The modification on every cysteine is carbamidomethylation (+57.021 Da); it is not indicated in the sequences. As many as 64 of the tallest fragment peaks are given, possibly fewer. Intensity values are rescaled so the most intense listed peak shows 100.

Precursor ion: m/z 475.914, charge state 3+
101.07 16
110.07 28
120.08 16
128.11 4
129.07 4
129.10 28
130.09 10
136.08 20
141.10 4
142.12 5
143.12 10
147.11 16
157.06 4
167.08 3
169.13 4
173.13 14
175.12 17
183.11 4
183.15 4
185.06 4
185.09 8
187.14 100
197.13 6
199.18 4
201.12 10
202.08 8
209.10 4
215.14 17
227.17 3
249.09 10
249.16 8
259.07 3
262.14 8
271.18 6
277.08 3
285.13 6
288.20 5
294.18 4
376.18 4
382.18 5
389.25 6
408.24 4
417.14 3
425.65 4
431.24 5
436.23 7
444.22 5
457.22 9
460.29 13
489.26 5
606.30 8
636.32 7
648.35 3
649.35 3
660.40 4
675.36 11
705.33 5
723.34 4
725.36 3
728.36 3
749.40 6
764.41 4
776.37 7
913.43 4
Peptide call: TLAGGIHATDLNDK
Estimated probability: 99%
Mods: none | Theoretical neutral mass: 1424.7260 Da | Bond coverage: 8 of 13 | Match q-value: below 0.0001 | Protein match: Cystatin-D (CST5, P28325) | Residues: 29-42 | Species: Homo sapiens | Order taken from the database: T1-L2, A3-I6, T9-D10
Interpreted peaks: H immonium (110.07); y(1)-H2O (129.10); y(1)-NH3 (130.09); y(1) (147.11); a(2) (187.14); b(2)-H2O (197.13); b(2) (215.14); y(2) (262.14); y(3) (376.18); y(8)++ (457.22); y(4) (489.26); y(12)++ (606.30); y(6) (705.33); y(7) (776.37); y(8) (913.43)

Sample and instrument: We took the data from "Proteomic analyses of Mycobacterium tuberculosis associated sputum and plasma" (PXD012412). Species in the dataset: Mycobacterium tuberculosis and Homo sapiens. Proteomic survey of sputum and blood plasma from people with active tuberculosis, latent tuberculosis and healthy individuals, aiming to find biomarkers that distinguish infection outcomes. Protein cleavage by trypsin. Mass spectrometer: Q Exactive. Fragmentation method: HCD.